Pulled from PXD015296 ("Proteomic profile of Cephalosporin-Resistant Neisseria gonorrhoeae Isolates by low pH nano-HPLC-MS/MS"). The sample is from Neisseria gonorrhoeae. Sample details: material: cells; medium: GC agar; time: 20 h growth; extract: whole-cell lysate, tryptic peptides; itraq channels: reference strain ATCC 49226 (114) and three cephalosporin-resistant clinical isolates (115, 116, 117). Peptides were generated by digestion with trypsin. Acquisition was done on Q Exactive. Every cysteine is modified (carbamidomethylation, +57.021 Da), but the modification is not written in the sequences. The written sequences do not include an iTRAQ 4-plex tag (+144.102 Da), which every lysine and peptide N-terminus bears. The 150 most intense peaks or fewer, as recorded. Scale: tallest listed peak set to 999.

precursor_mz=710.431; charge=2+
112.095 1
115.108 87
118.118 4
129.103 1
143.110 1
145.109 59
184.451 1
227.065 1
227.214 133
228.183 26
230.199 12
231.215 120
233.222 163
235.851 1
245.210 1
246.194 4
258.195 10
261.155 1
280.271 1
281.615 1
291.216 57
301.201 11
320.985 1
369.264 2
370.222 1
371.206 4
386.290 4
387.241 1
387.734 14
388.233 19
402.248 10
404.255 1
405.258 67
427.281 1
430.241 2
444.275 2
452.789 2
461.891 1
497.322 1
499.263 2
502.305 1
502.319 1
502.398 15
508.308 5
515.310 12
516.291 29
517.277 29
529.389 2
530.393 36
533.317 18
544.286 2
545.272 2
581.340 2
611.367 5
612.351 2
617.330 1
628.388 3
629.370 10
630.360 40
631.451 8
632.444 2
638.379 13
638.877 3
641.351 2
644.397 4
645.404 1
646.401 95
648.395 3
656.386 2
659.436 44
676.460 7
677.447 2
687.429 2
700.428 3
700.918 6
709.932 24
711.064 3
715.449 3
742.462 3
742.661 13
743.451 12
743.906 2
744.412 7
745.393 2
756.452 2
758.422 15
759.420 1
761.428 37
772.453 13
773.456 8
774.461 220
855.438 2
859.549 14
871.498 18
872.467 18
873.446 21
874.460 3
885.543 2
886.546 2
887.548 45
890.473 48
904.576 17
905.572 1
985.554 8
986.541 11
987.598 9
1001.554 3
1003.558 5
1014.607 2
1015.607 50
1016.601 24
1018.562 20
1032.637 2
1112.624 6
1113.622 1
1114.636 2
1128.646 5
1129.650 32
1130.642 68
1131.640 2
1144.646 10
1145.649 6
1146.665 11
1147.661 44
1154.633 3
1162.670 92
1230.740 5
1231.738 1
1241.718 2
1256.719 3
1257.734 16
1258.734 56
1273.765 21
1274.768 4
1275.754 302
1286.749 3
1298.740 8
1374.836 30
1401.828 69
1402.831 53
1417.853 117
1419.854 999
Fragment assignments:
291.216 → y1
405.258 → y2
533.317 → y3
646.401 → y4
761.428 → y5
890.473 → y6
1162.670 → y7
258.195 → b1
530.393 → b2
659.436 → b3
774.461 → b4
387.734 → b4²⁺
887.548 → b5
444.275 → b5²⁺
1015.607 → b6
508.308 → b6²⁺
1129.650 → b7
388.233 → y2-NH3
515.310 → y3-H2O
516.291 → y3-NH3
628.388 → y4-H2O
629.370 → y4-NH3
872.467 → y6-H2O
873.446 → y6-NH3
756.452 → b4-H2O
1112.624 → b7-NH3
230.199 → a1
502.398 → a2
859.549 → a5
1419.854 → p
499.263 → internal-KED-H2O
517.277 → internal-KED
630.360 → internal-KEDL
145.109 → cleaved tag
115.108 → tag reporter
1113.622 → b7-NH3 13C
Likeliest peptide: LKEDLQNK
Reliability: 99%
Modifications: only the fixed ones | Chemical formula: C54[13C]9H110N15[15N]3O18 | Calculated monoisotopic mass: 1418.8458 Da | Bonds covered: 7 of 7